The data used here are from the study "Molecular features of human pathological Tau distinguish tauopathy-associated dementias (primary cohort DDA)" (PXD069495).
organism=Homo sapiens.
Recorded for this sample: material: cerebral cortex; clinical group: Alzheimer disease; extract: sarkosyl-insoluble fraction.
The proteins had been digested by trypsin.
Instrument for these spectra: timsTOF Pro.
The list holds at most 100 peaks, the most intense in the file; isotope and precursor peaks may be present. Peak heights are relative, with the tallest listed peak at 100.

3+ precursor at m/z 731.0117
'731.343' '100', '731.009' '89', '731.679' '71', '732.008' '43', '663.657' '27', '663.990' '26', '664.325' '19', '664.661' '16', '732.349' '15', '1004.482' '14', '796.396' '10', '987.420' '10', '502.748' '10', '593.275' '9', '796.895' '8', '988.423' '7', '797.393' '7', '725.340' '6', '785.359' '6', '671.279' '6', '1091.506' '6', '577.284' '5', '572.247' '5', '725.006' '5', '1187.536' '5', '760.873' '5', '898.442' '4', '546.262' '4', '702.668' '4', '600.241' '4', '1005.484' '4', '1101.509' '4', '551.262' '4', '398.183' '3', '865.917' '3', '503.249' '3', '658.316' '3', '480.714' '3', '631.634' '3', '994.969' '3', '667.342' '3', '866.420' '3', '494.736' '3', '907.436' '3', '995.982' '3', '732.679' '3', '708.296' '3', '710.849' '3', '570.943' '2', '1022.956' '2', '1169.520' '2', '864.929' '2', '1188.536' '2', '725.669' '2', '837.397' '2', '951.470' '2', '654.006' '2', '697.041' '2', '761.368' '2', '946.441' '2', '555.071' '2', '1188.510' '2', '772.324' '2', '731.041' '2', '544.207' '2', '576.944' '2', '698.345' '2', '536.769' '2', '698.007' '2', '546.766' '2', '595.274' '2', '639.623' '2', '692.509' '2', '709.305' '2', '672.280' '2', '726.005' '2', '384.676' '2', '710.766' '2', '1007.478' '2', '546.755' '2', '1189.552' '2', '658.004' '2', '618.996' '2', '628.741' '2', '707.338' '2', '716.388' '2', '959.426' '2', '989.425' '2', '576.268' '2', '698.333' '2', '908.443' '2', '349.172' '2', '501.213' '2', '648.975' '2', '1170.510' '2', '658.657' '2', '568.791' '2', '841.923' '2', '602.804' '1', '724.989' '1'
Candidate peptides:
1) SDPYHATSGALSPAKDC(pam)GSQK [99%]
PTMs: propionamide on C17
Chemical formula: C91H143N27O34S
Monoisotopic mass: 2190.0011 Da
Bonds covered: 13 of 20
Protein match: Gap junction alpha-1 protein (GJA1, P17302)
Residues: 244-264
Taxon: Homo sapiens
Order taken from the database: S1-D2, S8-A10, A14-K15, C17-Q20
Annotation:
731.343: precursor+++ 13C
731.009: precursor+++
731.679: precursor+++ 13C2
732.008: precursor+++ 13C3
663.657: y19+++
663.990: y19+++ 13C
664.325: y19+++ 13C2
664.661: y19+++ 13C3
1004.482: y9
796.396: y16++
987.420: b10
502.748: y9++
593.275: y5
796.895: y16++ 13C
988.423: b10 13C
797.393: y16++ 13C2
725.340: precursor-H2O+++ 13C
671.279: b6
1091.506: y10
572.247: a5
725.006: precursor-H2O+++
1187.536: b12
760.873: y15++
546.262: y10++
600.241: b5
1005.484: y9 13C
398.183: internal PYH
503.249: y9++ 13C
658.316: y13-NH3++
994.969: y19++
907.436: y8
708.296: y6
1022.956: b20++
1169.520: b12-H2O
864.929: y17++
1188.536: b12 13C
725.669: precursor-H2O+++ 13C2
761.368: y15++ 13C
946.441: y18++
772.324: b7
546.766: y10++ 13C
709.305: y6 13C
672.280: b6 13C
726.005: precursor-H2O+++ 13C3
959.426: a10
989.425: b10 13C2
908.443: y8 13C
602.804: y11++